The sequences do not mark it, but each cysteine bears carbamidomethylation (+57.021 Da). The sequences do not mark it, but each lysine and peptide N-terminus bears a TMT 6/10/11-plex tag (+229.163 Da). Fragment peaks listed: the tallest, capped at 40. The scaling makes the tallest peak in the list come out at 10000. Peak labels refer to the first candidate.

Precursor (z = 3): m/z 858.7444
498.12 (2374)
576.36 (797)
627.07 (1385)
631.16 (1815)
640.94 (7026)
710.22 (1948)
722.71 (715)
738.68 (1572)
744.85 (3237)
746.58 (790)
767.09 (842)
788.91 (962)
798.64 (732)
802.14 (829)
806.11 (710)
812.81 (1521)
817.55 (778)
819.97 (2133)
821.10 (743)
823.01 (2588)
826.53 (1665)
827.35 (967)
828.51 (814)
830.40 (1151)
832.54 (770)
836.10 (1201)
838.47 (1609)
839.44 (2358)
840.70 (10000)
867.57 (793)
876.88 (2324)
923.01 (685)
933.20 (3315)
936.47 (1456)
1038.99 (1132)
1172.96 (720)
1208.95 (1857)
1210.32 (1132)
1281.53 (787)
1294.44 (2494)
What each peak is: none made
Ranked matches: unknown
Observed mass: 2573.211 Da

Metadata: The material is from Saccharomyces cerevisiae. Yeast proteome changes during the heat shock response were quantified with TMT 2-plex labelling to assess the precision of peptide-level quantitation using multinotch MS3. Each labelled mix combines two conditions, was fractionated by basic-pH reversed-phase chromatography, and was analysed as a series of fractions; three such experiments were run. Fragment masses are of low resolution, good to about 0.5 m/z.